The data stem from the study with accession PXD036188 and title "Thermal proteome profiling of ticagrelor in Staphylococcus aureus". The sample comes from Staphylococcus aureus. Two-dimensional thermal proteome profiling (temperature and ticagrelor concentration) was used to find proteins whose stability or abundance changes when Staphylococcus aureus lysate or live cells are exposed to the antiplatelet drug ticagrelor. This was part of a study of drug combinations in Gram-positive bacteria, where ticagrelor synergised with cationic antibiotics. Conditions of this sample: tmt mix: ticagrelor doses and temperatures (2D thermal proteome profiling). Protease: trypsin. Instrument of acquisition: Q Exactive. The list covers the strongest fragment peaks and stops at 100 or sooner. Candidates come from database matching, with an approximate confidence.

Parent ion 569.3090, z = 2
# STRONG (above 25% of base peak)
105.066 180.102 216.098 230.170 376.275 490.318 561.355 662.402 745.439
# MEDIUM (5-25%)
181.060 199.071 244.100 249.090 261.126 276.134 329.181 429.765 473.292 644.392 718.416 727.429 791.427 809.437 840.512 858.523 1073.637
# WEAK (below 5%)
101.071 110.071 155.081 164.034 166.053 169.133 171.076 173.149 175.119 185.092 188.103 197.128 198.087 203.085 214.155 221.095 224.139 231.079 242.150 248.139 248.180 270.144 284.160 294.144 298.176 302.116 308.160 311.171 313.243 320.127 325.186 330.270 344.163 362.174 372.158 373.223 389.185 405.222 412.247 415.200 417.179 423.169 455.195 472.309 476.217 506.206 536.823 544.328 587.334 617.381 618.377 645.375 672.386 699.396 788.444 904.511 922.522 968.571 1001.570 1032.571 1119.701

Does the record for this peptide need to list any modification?
Yes. On the peptide: oxidation on M4 and a TMT 6/10/11-plex tag on K8.

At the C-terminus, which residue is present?
Lysine, K.

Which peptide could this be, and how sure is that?
SQLM(ox)TANK(tmt) [0.99]

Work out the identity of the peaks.
immonium Q: 101.071
a2: 188.103
b2-H2O: 198.087
b2-NH3: 199.071
internal QL-CO: 214.155
b2: 216.098
internal M(ox)T-CO: 221.095
intact tag: 230.170
internal M(ox)T-H2O: 231.079
internal QL: 242.150
internal M(ox)T: 249.090
internal LM(ox): 261.126
internal M(ox)TA-H2O: 302.116
b3-H2O: 311.171
internal M(ox)TA: 320.127
b3: 329.181
internal LM(ox)T-H2O: 344.163
internal LM(ox)T: 362.174
y5-CH4SO²⁺: 373.223
y1: 376.275
internal QLM(ox): 389.185
y5²⁺: 405.222
y2-H2O: 472.309
y2-NH3: 473.292
b4: 476.217
y2: 490.318
y3-NH3: 544.328
y3: 561.355
y4-H2O: 644.392
y4-NH3: 645.375
y4: 662.402
y5-CH4SO: 745.439
y5-H2O: 791.427
y5: 809.437
y6-CH4SO: 858.523
y6-H2O: 904.511
y6: 922.522
y7-H2O: 1032.571

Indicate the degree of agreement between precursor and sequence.
The calculated m/z is 569.3104, so the error is -2.5 ppm.

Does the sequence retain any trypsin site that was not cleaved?
It has none.